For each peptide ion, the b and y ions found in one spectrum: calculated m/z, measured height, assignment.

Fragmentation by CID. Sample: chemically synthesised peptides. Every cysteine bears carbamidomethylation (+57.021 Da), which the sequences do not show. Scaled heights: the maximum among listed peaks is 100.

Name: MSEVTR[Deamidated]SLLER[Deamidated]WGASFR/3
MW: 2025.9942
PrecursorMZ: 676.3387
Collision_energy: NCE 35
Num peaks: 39
219.0798 1 b(2)
269.1426 2 y(5) 2+
322.1874 18 y(2)
348.1224 7 b(3)
353.1654 5 b(6) 2+
362.1823 6 y(6) 2+
409.2194 36 y(3)
440.7249 11 y(7) 2+
447.1908 9 b(4)
453.2235 7 b(8) 2+
480.2565 31 y(4)
505.2462 11 y(8) 2+
509.7655 9 b(9) 2+
537.2780 100 y(5)
548.2385 3 b(5)
561.7881 26 y(9) 2+
574.2868 17 b(10) 2+
618.3302 6 y(10) 2+
652.8294 10 b(11) 2+
661.8462 68 y(11) 2+
705.3236 21 b(6)
723.3573 58 y(6)
740.3888 2 y(12) 2+
745.8690 20 b(12) 2+
774.3798 17 b(13) 2+
790.9126 19 y(13) 2+
792.3557 6 b(7)
809.8983 11 b(14) 2+
840.4468 7 y(14) 2+
853.4143 11 b(15) 2+
880.4424 10 y(7)
905.4397 18 b(8)
926.9485 4 b(16) 2+
1009.4850 8 y(8)
1018.5237 12 b(9)
1122.5691 4 y(9)
1147.5664 10 b(10)
1304.6515 10 b(11)
1322.6852 1 y(11)

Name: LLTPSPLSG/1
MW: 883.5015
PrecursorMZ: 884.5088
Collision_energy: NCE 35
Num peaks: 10
328.2231 1 b(3)
373.2082 25 y(4)
460.2402 6 y(5)
512.3079 2 b(5)
557.2930 100 y(6)
609.3607 2 b(6)
658.3406 39 y(7)
722.4447 13 b(7)
771.4247 4 y(8)
809.4767 13 b(8)

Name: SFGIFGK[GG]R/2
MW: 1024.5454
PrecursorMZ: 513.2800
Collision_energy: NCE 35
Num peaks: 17
175.1190 3 y(1)
235.1077 14 b(2)
292.1292 24 b(3)
311.1770 5 y(4) 2+
367.7190 2 y(5) 2+
396.2298 24 y(6) 2+
405.2133 23 b(4)
417.2568 5 y(2)
426.2242 2 b(7) 2+
469.7640 9 y(7) 2+
474.2783 39 y(3)
552.2817 8 b(5)
609.3031 2 b(6)
621.3467 100 y(4)
734.4308 6 y(5)
791.4523 35 y(6)
851.4410 4 b(7)

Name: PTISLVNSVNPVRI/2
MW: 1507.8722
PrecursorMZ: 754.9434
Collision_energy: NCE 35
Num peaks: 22
288.2030 5 y(2)
312.1918 2 b(3)
399.2238 3 b(4)
484.3242 37 y(4)
512.3079 5 b(5)
598.3671 28 y(5)
599.3511 7 y(11) 2+
611.3763 9 b(6)
655.8932 1 y(12) 2+
689.3961 100 b(13) 2+
697.4355 12 y(6)
725.4192 5 b(7)
784.4676 18 y(7)
812.4512 3 b(8)
898.5105 37 y(8)
911.5197 5 b(9)
997.5789 32 y(9)
1025.5626 15 b(10)
1110.6630 7 y(10)
1197.6949 13 y(11)
1221.6837 6 b(12)
1310.7791 5 y(12)

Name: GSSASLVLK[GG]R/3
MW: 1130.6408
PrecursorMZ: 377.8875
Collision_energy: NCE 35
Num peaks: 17
145.0608 11 b(2)
175.1190 7 y(1)
209.1321 2 y(2) 2+
265.6741 17 y(3) 2+
303.1299 2 b(4)
315.2083 8 y(4) 2+
371.7503 19 y(5) 2+
415.2664 13 y(6) 2+
417.2568 16 y(2)
450.7849 17 y(7) 2+
479.2718 2 b(9) 2+
494.3009 100 y(8) 2+
503.2460 4 b(6)
530.3409 25 y(3)
537.8170 1 y(9) 2+
602.3144 2 b(7)
629.4093 3 y(4)

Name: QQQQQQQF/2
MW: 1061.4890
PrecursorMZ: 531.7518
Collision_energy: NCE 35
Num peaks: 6
166.0863 5 y(1)
257.1244 24 b(2)
294.1448 46 y(2)
385.1830 100 b(3)
422.2034 46 y(3)
513.2416 62 b(4)

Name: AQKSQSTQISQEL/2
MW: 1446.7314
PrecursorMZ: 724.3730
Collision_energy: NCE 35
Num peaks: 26
261.1445 7 y(2)
328.1979 6 b(3)
389.2031 6 y(3)
415.2299 4 b(4)
430.2170 4 b(8) 2+
476.2351 27 y(4)
486.7591 2 b(9) 2+
530.2751 2 b(10) 2+
543.2885 41 b(5)
589.3192 24 y(5)
594.3044 17 b(11) 2+
624.8251 2 y(11) 2+
630.3206 17 b(6)
658.8257 100 b(12) 2+
688.8544 11 y(12) 2+
717.3777 4 y(6)
731.3682 5 b(7)
818.4254 15 y(7)
859.4268 28 b(8)
905.4575 26 y(8)
972.5109 96 b(9)
1033.5160 6 y(9)
1059.5430 18 b(10)
1120.5481 13 y(10)
1187.6014 25 b(11)
1248.6431 12 y(11)

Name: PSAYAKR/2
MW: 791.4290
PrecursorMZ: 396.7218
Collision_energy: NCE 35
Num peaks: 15
175.1190 42 y(1)
185.0921 31 b(2)
256.1292 16 b(3)
269.1608 5 y(4) 2+
303.2139 17 y(2)
304.6794 25 y(5) 2+
309.6659 9 b(6) 2+
348.1954 55 y(6) 2+
374.2510 44 y(3)
419.1925 9 b(4)
490.2296 16 b(5)
537.3143 56 y(4)
608.3515 100 y(5)
618.3246 12 b(6)
695.3835 69 y(6)

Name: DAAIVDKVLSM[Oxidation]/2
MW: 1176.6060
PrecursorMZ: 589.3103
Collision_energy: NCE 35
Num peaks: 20
187.0713 11 b(2)
253.0853 53 y(2)
258.1085 38 b(3)
357.1951 3 b(7) 2+
366.1693 12 y(3)
371.1925 47 b(4)
460.7597 4 y(8) 2+
465.2378 6 y(4)
470.2609 25 b(5)
496.2783 8 y(9) 2+
506.7873 2 b(10) 2+
531.7968 1 y(10) 2+
708.3597 47 y(6)
713.3828 5 b(7)
807.4280 100 y(7)
812.4512 18 b(8)
920.5121 15 y(8)
925.5353 92 b(9)
991.5493 3 y(9)
1012.5673 12 b(10)

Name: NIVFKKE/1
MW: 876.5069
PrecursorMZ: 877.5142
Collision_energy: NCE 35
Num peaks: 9
276.1554 20 y(2)
327.2027 34 b(3)
404.2504 17 y(3)
474.2711 28 b(4)
551.3188 29 y(4)
602.3661 14 b(5)
650.3872 20 y(5)
730.4610 100 b(6)
763.4713 9 y(6)

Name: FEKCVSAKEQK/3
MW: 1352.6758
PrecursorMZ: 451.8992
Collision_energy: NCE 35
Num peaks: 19
147.1128 5 y(1)
275.1714 1 y(2)
277.1183 18 b(2)
283.1256 2 b(4) 2+
302.1767 6 y(5) 2+
332.6598 2 b(5) 2+
376.1758 2 b(6) 2+
395.2269 9 y(7) 2+
404.2140 4 y(3)
405.2133 2 b(3)
411.6944 3 b(7) 2+
475.7419 2 b(8) 2+
532.3090 3 y(4)
539.2897 100 y(9) 2+
540.2631 50 b(9) 2+
565.2439 4 b(4)
603.3461 22 y(5)
604.2924 19 b(10) 2+
789.4465 3 y(7)

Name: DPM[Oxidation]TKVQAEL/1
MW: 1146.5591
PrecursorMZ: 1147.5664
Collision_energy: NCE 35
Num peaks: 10
461.1701 2 b(4)
589.2650 3 b(5)
687.4036 1 y(6)
688.3334 8 b(6)
788.4512 5 y(7)
816.3920 7 b(7)
887.4291 12 b(8)
935.4866 5 y(8)
1016.4717 23 b(9)
1032.5394 100 y(9)

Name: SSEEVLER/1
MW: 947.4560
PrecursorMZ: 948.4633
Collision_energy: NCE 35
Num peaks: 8
304.1139 3 b(3)
417.2456 6 y(3)
433.1565 12 b(4)
516.3140 67 y(4)
532.2249 13 b(5)
645.3090 100 b(6)
774.3516 15 b(7)
861.4312 4 y(7)

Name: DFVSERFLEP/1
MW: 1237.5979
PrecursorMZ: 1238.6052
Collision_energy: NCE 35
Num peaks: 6
661.3668 4 y(5)
734.3468 3 b(6)
881.4152 2 b(7)
976.5098 1 y(8)
994.4993 5 b(8)
1123.5419 100 b(9)